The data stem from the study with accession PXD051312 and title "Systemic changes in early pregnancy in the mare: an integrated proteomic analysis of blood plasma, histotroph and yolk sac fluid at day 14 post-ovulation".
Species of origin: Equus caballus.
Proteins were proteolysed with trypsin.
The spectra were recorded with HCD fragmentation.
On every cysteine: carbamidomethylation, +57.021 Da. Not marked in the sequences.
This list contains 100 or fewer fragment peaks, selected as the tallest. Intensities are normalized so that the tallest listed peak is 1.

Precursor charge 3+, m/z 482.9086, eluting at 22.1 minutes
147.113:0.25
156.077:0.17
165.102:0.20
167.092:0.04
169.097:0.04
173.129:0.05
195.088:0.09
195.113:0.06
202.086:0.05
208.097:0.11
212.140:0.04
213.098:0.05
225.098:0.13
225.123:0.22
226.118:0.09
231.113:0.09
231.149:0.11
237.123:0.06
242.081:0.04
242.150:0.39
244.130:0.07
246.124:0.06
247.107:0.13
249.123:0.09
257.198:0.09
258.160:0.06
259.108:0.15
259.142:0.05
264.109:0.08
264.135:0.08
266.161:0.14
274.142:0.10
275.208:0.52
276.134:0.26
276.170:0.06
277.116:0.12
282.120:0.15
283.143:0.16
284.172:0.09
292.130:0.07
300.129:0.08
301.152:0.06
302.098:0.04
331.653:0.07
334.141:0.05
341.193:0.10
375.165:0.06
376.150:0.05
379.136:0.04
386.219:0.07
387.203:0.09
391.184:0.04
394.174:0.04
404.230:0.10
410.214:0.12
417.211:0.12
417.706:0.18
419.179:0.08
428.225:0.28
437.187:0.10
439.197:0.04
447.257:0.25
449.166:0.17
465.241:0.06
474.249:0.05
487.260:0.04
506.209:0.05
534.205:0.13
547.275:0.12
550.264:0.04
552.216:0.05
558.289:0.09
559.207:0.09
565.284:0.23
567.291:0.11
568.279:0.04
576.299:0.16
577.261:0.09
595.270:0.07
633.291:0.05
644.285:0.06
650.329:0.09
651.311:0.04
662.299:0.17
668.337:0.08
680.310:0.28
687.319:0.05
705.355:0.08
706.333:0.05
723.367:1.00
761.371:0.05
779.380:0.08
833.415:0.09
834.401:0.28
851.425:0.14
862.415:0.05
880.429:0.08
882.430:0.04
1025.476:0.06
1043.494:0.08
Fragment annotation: y1 (147.113), y2 (284.172), y3 (341.193), y4 (428.225), y5 (565.284), y5(2+) (283.143), y6 (680.310), y7 (779.380), y8 (880.429), y9 (1043.494), y10(3+) (391.184), b2 (276.170), b3 (404.230), b4 (567.291), b5 (668.337), b7 (882.430), y2-H2O (266.161), y4-H2O (410.214), y5-H2O (547.275), y5-H2O(2+) (274.142), y6-H2O (662.299), y6-H2O(2+) (331.653), y7-H2O (761.371), y8-H2O (862.415), y9-H2O (1025.476), b2-H2O (258.160), b2-NH3 (259.142), b3-H2O (386.219), b3-NH3 (387.203), b4-NH3 (550.264), b5-H2O (650.329), b5-NH3 (651.311), int HSG-H2O (264.109), int HSG (282.120), int HSGH (419.179), int FQY (439.197)
Peptide matches:
#1 KFQYTVN[Deamidated]HSGHK, 99%
Modifications: deamidation on N7
Error: -0.8 ppm
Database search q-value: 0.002